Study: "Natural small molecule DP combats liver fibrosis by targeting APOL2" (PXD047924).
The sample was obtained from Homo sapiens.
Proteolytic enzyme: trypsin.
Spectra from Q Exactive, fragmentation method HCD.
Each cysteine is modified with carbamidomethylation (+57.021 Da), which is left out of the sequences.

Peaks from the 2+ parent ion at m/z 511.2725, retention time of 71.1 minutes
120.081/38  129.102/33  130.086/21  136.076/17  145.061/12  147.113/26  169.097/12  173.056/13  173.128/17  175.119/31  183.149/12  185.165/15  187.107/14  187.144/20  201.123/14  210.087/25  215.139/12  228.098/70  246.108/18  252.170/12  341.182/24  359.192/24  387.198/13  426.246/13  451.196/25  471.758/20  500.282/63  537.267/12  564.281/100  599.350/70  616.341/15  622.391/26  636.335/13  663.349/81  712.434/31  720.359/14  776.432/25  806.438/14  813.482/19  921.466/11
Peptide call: [+43.0058]-TTLVIM[+15.9949]ER
Reliability: 0.90
Next best: none found
PTMs: carbamylation on the N-terminus and oxidation on M6 | Bond coverage: 6 of 7 | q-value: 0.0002 | Protein match: Importin subunit beta-1 (KPNB1, Q14974) | Residues: 550-557 | Order taken from the database: M6-E7
Fragment annotation:
m/z 145.061: b1
m/z 175.119: y1
m/z 228.098: b2-H2O
m/z 246.108: b2
m/z 341.182: b3-H2O
m/z 359.192: b3
m/z 387.198: y3-CH4SO
m/z 451.196: y3
m/z 500.282: y4-CH4SO
m/z 564.281: y4
m/z 599.350: y5-CH4SO
m/z 663.349: y5
m/z 712.434: y6-CH4SO
m/z 776.432: y6
m/z 813.482: y7-CH4SO